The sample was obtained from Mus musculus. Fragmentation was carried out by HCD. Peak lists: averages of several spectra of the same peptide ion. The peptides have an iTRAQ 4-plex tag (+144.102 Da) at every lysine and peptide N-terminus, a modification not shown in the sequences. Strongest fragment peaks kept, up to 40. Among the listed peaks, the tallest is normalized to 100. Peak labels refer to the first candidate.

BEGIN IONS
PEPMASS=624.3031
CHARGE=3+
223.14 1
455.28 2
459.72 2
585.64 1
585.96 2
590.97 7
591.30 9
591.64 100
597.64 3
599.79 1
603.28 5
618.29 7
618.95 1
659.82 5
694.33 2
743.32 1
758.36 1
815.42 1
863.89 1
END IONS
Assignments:
223.14: y3++ +NRR
459.72: y7++
603.28: y10++ +GTE
659.82: y11++ +I
743.32: y12++ +S(ph)
694.33: y12-H3PO4++
758.36: y13-H3PO4++
455.28: b3-H3PO4
591.64: p-H3PO4+++
618.29: p-H2O+++
Possible peptides:
#1 LQS(ph)IGTENTEENRR, probability 80%
#2 none of these, probability 20%